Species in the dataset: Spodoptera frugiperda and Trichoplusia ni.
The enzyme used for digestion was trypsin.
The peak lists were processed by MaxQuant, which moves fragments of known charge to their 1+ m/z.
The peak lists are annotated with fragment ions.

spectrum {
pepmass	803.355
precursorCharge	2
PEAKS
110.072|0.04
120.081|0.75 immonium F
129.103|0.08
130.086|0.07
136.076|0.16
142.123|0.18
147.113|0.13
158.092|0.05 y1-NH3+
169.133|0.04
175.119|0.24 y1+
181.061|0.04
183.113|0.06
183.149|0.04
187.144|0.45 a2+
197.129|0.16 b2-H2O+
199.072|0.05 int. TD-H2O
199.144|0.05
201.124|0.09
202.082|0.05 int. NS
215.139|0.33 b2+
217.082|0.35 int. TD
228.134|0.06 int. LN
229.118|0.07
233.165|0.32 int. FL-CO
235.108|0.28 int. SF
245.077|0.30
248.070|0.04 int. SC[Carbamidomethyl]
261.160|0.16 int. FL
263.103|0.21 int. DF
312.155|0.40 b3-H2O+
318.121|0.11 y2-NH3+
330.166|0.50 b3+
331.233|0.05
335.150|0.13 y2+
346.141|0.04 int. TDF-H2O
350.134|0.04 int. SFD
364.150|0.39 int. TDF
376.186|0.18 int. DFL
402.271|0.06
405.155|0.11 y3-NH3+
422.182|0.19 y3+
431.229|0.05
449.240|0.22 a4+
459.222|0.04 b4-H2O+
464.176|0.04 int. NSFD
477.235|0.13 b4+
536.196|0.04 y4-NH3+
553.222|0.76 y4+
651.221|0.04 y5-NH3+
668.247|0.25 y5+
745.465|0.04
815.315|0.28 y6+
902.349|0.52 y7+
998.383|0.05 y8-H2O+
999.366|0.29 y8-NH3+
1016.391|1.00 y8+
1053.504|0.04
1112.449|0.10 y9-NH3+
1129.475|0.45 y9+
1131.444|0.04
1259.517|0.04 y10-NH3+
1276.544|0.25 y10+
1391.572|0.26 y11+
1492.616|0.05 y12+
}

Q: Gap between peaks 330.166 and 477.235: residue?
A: The peaks are 147.069 apart, matching phenylalanine (F) with residue mass 147.068.

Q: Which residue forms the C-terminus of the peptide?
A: Arginine, symbol R.

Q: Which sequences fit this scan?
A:
1) ITDFLNSFDMSC[Carbamidomethyl]R | almost certain, 99%

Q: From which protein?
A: Probable protein BRICK1-B isoform X1 (LOC118266445, A0A9R0D0B7, Spodoptera frugiperda), residues 33 to 45; the same sequence is also encoded elsewhere (other genes: 2).

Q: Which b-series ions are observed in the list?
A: b2, b3 and b4.